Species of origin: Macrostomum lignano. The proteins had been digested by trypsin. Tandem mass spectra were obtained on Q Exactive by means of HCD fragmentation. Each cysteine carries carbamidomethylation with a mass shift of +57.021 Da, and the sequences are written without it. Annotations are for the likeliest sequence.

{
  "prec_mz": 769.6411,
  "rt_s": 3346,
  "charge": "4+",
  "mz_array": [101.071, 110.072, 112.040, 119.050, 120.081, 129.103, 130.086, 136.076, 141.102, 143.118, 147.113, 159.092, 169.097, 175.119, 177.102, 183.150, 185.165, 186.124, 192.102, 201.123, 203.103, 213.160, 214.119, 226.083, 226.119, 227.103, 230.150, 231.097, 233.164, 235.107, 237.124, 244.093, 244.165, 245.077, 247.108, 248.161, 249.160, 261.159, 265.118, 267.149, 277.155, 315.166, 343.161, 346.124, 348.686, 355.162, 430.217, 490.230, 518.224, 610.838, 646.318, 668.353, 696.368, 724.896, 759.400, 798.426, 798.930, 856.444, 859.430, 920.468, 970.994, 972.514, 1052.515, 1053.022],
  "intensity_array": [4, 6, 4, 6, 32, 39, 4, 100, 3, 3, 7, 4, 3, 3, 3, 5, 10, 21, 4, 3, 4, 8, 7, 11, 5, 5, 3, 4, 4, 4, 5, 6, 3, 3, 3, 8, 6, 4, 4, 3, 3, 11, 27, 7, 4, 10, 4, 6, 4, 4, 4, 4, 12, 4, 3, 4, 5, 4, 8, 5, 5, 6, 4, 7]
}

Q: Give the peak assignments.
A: y1 +K at 147.113, y2 +T at 248.161, y10++ at 610.838, y11++ +D at 668.353, y12++ +L at 724.896, y13++ +F at 798.426, y15++ +ED at 920.468, y16++ +T at 970.994, y17++ +Y at 1052.515, b2 +NV at 214.119, b6 at 696.368, b6++ at 348.686, b7 +Y at 859.430, b7++ at 430.217, b8 +L at 972.514, y1-H2O at 129.103, y1-NH3 at 130.086, y2-H2O at 230.150, a2 at 186.124, internal-TE-CO at 203.103, internal-PE at 227.103, internal-TE at 231.097, internal-FL-CO at 233.164, internal-YT-CO at 237.124, internal-DQ at 244.093, internal-ED at 245.077, internal-YT-H2O at 247.108, internal-YL-CO at 249.160, internal-FL at 261.159, internal-YT at 265.118, internal-YL at 277.155, internal-TED at 346.124, internal-PEQ at 355.162, internal-PEQY at 518.224, imm(Q) at 101.071, imm(F) at 120.081, imm(Y) at 136.076, y13++ isotope at 798.930, y17++ isotope at 1053.022

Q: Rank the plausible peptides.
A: NVKPEQYLYTEDFLDAIRDQFNKTK - confident